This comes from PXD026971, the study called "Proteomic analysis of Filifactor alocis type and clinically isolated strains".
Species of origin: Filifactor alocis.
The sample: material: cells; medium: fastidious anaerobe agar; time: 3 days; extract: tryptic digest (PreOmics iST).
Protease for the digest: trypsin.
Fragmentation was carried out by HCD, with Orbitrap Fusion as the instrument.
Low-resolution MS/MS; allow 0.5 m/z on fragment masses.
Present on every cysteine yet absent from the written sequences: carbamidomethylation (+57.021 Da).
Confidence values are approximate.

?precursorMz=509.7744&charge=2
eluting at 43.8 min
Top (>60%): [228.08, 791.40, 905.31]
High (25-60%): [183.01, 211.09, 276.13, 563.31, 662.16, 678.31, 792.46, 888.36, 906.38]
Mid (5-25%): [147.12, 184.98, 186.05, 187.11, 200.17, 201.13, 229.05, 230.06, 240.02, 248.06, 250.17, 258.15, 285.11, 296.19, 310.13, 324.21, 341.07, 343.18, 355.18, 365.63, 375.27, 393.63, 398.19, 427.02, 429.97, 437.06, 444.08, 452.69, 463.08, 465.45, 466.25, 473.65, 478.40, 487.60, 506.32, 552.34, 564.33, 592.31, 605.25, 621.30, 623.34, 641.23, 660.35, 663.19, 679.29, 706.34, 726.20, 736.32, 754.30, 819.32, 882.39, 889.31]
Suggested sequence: INLDTSVEK
Confidence in the match: 0.99
Matched intensity: 56%; Source protein: CobQ/CobB/MinD/ParA nucleotide binding domain protein (HMPREF0389_01216, D6GSX9); Residues: 235-243; Taxon: Filifactor alocis; Residues the ladder does not order: T5-S6
Labelled peaks:
147.12  y1
200.17  a2
211.09  b2-NH3
228.08  b2
258.15  y2-H2O
276.13  y2
324.21  b3-NH3
341.07  b3
375.27  y3
563.31  y5
564.33  y5 iso1
660.35  y6-H2O
678.31  y6
679.29  y6 iso1
791.40  y7
792.46  y7 iso1
905.31  y8
906.38  y8 iso1